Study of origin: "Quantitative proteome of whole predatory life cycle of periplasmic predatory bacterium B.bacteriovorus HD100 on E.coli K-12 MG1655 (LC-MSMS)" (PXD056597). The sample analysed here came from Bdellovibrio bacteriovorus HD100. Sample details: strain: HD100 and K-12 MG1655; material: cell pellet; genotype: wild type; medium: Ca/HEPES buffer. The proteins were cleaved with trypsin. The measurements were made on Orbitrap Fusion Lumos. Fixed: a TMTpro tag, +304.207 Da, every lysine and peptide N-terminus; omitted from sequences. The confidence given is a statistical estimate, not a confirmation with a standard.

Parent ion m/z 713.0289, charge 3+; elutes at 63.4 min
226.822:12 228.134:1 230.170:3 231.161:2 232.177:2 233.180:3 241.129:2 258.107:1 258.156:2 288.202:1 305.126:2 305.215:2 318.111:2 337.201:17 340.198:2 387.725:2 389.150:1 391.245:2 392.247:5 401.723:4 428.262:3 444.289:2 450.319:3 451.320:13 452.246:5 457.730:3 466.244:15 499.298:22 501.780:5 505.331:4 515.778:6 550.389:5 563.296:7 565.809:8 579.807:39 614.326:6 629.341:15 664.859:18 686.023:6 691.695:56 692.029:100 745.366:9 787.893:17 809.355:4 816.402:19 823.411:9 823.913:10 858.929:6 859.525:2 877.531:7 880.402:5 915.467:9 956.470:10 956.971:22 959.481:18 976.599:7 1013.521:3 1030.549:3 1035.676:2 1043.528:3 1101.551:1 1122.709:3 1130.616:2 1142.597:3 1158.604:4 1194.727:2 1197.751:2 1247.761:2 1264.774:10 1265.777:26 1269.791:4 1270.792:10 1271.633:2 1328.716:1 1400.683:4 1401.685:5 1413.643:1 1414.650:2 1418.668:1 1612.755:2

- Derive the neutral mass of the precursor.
  2136.065 Da, found by subtracting 1.00728 from the m/z and multiplying the difference by 3.

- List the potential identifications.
  RPDEEVQVAMDAAVM(ox)R
Conf.: very strong, 99%

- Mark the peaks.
  231.161 = b1++, 258.107 = int. DAA, 258.156 = y2-CH4SO+, 305.126 = y2-NH3+, 305.215 = whole tag, 318.111 = int. AMD, 337.201 = b3++, 389.150 = int. AMDA, 401.723 = b4++, 428.262 = y4-CH4SO+, 457.730 = b5-NH3++, 466.244 = b5++, 499.298 = y5-CH4SO+, 515.778 = b6++, 563.296 = y5+, 579.807 = b7++, 614.326 = y6-CH4SO+, 629.341 = b8++, 664.859 = b9++, 691.695 = p-CH4SO+++, 692.029 = p-CH4SO+++ M+1, 745.366 = y7-CH4SO+, 787.893 = b11++, 816.402 = y8-CH4SO+, 823.411 = b12++, 823.913 = b12++ M+1, 858.929 = b13++, 880.402 = y8+, 915.467 = y9-CH4SO+, 1013.521 = b6-NH3+, 1030.549 = b6+, 1043.528 = y10-CH4SO+, 1130.616 = a7+, 1142.597 = y11-CH4SO+, 1158.604 = b7+, 1271.633 = y12-CH4SO+, 1328.716 = b9+, 1400.683 = y13-CH4SO+, 1401.685 = y13-CH4SO+ M+1, 1612.755 = y15-CH4SO+